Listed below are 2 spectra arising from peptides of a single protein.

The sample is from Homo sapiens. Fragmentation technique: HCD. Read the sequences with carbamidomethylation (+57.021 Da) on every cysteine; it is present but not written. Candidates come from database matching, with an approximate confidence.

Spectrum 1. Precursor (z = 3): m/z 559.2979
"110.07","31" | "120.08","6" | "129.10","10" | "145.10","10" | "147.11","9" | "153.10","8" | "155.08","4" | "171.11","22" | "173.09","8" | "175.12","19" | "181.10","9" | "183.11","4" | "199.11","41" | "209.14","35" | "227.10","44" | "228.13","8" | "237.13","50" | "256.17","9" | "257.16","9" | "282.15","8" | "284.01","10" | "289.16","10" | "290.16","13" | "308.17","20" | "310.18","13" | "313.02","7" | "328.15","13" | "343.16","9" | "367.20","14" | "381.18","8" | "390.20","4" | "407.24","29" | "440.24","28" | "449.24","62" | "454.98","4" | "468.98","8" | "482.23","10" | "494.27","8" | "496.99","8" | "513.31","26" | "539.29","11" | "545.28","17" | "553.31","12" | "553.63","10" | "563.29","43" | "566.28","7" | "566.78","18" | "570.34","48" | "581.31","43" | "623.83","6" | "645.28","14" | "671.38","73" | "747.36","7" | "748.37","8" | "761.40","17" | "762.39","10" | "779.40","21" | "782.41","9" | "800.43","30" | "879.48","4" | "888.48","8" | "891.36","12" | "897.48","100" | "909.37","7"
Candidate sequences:
#1 HVAVSSPTPETGPLQR - very strong
Assigned peaks: 110.07 = H immonium | 155.08 = int. GP | 171.11 = int. VA | 175.12 = y1 | 181.10 = int. PT-H2O | 199.11 = int. PT | 209.14 = a2 | 227.10 = int. PE | 237.13 = b2 | 257.16 = y4++ | 282.15 = b6-H2O++ | 290.16 = b3-H2O | 308.17 = b3 | 328.15 = int. TPE | 390.20 = b8++ | 407.24 = b4 | 440.24 = y8-H2O++ | 449.24 = y8++ | 494.27 = b5 | 513.31 = y4 | 539.29 = y10-H2O++ | 553.31 = y5-NH3 | 553.63 = precursor-NH3+++ | 563.29 = b6-H2O | 570.34 = y5 | 581.31 = b6 | 671.38 = y6 | 761.40 = b8-H2O | 779.40 = b8 | 782.41 = y7-H2O | 800.43 = y7 | 879.48 = y8-H2O | 897.48 = y8

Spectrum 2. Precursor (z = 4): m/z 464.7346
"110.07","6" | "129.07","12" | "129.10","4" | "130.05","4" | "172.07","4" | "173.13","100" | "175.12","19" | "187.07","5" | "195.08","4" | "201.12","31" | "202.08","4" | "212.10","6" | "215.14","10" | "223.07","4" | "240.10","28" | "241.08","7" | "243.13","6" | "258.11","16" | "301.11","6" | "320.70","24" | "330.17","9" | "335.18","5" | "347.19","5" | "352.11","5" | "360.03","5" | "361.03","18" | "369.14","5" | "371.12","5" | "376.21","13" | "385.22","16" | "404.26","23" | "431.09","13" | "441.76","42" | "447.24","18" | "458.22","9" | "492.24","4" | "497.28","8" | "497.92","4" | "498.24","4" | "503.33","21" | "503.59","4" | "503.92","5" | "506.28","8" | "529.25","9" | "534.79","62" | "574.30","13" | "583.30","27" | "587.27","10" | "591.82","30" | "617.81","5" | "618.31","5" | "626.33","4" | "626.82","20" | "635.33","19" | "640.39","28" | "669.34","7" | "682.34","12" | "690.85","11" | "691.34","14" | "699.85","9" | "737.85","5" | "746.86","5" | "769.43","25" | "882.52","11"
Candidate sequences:
#1 SLEQESNGEIEHVTKR - very strong
Assigned peaks: 110.07 = H immonium | 172.07 = int. NG | 173.13 = a2 | 175.12 = y1 | 187.07 = int. GE | 201.12 = b2 | 202.08 = int. SN | 215.14 = int. LE-CO | 240.10 = int. EQ-H2O | 243.13 = int. LE | 258.11 = int. EQ | 301.11 = int. NGE | 320.70 = y5++ | 330.17 = b3 | 376.21 = y6-H2O++ | 385.22 = y6++ | 404.26 = y3 | 441.76 = y7++ | 458.22 = b4 | 497.28 = y8-H2O++ | 503.33 = y4 | 506.28 = y8++ | 534.79 = y9++ | 583.30 = y10-NH3++ | 587.27 = b5 | 591.82 = y10++ | 626.33 = y11-H2O++ | 626.82 = y11-NH3++ | 635.33 = y11++ | 640.39 = y5 | 690.85 = y12-H2O++ | 691.34 = y12-NH3++ | 699.85 = y12++ | 769.43 = y6 | 882.52 = y7

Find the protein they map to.
Condensin-2 complex subunit D3 (NCAPD3, P42695).

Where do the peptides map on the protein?
HVAVSSPTPETGPLQR (1324-1339), SLEQESNGEIEHVTKR (1396-1411).

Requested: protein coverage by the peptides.
32 of 1498 residues, which is 2%.